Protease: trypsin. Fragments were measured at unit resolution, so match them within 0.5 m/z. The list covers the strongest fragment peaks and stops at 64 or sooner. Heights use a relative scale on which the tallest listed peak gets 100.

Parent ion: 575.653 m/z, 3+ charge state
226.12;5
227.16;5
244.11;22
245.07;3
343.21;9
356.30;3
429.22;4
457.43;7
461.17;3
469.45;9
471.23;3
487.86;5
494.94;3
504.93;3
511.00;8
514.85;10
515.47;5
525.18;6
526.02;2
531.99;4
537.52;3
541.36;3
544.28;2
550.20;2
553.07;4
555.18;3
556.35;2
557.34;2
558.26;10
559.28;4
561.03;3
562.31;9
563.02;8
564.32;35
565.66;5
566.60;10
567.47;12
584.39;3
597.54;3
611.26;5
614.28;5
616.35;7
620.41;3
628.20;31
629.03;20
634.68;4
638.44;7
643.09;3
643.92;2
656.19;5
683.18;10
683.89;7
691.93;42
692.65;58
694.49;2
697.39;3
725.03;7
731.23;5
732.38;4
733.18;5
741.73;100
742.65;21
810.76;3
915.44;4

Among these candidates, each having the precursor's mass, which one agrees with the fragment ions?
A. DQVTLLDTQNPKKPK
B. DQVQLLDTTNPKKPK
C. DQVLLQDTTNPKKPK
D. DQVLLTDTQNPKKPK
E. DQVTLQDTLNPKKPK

Answer B: DQVQLLDTTNPKKPK. b and y ions that find a matching peak: 9 for A, 12 for B, 9 for C, 7 for D and 8 for E.

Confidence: 99%
Interpreted peaks:
244.11	y2 or b2
343.21	b3
471.23	b4
514.85	y9^2
562.31	y10-H2O^2
584.39	b5
597.54	y5
628.20	y11^2
683.18	y12-H2O^2
691.93	y12^2
697.39	b6
741.73	y13^2 or b13^2